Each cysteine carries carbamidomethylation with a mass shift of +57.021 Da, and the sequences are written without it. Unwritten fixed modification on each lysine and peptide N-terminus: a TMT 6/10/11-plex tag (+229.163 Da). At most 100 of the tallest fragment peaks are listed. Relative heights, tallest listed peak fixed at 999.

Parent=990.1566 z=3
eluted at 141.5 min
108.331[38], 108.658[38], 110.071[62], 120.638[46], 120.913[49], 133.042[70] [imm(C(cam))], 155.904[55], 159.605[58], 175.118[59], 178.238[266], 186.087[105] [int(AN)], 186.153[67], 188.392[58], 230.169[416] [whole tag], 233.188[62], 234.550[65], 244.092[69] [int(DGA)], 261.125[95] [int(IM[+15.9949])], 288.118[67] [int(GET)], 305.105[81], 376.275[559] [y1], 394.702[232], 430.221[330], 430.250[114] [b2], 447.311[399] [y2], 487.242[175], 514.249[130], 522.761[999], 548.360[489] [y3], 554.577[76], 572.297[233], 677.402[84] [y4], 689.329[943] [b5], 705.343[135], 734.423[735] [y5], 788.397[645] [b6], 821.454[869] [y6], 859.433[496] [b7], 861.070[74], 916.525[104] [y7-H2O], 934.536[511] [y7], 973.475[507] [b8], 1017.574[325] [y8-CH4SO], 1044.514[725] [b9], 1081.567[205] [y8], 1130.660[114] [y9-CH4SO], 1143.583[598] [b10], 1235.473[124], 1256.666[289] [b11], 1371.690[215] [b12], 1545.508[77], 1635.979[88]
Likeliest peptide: AEGSDVANAVLDGADCIM[+15.9949]LSGETAK (prob. 99%)
PTMs: oxidation on M18; Chemical formula: C117[13C]8H208N30[15N]2O46S2; Calculated monoisotopic mass: 2967.4571 Da; Mass error: -3.1 ppm; Intensity explained: 73%; Bond coverage: 17 of 24; Source protein: Pyruvate kinase PKM (PKM, P11979); Measured neutral mass: 2967.448 Da; Residues whose order the peaks leave open: A1-E2, G3-D5, G13-I17

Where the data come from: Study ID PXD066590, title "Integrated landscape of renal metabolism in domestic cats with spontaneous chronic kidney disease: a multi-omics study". Source species: Felis catus. Recorded for this sample: material: kidney cortex. Protease used: trypsin. The measurements were made on Orbitrap Fusion Lumos.